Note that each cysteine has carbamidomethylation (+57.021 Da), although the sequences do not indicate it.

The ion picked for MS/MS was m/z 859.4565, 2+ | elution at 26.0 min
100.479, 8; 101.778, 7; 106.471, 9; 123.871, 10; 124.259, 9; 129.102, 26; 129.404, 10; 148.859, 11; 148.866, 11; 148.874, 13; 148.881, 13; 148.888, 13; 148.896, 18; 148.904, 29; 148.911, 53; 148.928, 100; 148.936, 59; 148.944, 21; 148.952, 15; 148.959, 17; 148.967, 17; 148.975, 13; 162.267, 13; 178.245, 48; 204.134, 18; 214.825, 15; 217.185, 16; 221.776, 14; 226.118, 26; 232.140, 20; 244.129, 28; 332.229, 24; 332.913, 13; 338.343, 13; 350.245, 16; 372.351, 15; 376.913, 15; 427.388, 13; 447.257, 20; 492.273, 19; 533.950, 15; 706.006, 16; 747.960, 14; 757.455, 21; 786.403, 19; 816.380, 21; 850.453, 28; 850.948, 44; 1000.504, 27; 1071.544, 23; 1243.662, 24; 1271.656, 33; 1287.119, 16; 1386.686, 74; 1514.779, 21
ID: REENSISLAATVDKGK - probable
PTMs: none; Chemical formula: C71H124N22O27; Share of listed intensity explained: 37%; Order not shown by the fragments: R1-S7, L8-A9, T11-V12
Assigned peaks:
100.479, 8 [n/a]; 101.778, 7 [n/a]; 106.471, 9 [n/a]; 123.871, 10 [n/a]; 124.259, 9 [n/a]; 129.102, 26 [y1-H2O]; 129.404, 10 [n/a]; 148.859, 11 [n/a]; 148.866, 11 [n/a]; 148.874, 13 [n/a]; 148.881, 13 [n/a]; 148.888, 13 [n/a]; 148.896, 18 [n/a]; 148.904, 29 [n/a]; 148.911, 53 [n/a]; 148.928, 100 [n/a]; 148.936, 59 [n/a]; 148.944, 21 [n/a]; 148.952, 15 [n/a]; 148.959, 17 [n/a]; 148.967, 17 [n/a]; 148.975, 13 [n/a]; 162.267, 13 [n/a]; 178.245, 48 [n/a]; 204.134, 18 [y2]; 214.825, 15 [n/a]; 217.185, 16 [n/a]; 221.776, 14 [n/a]; 226.118, 26 [internal AAT-H2O]; 232.140, 20 [n/a]; 244.129, 28 [internal AAT]; 332.229, 24 [y3]; 332.913, 13 [n/a]; 338.343, 13 [n/a]; 350.245, 16 [n/a]; 372.351, 15 [n/a]; 376.913, 15 [n/a]; 427.388, 13 [n/a]; 447.257, 20 [y4]; 492.273, 19 [n/a]; 533.950, 15 [n/a]; 706.006, 16 [n/a]; 747.960, 14 [n/a]; 757.455, 21 [n/a]; 786.403, 19 [b15^2]; 816.380, 21 [b7]; 850.453, 28 [prec-H2O^2]; 850.948, 44 [prec-NH3^2]; 1000.504, 27 [b9]; 1071.544, 23 [b10]; 1243.662, 24 [a12]; 1271.656, 33 [b12]; 1287.119, 16 [n/a]; 1386.686, 74 [b13]; 1514.779, 21 [b14]

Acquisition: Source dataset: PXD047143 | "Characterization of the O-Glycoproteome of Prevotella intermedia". Sample origin: Prevotella intermedia ATCC 25611 = DSM 20706. The sample: strain: ATCC 25611. Proteins were subjected to digestion with trypsin. Mass spectrometer used: Orbitrap Fusion Lumos.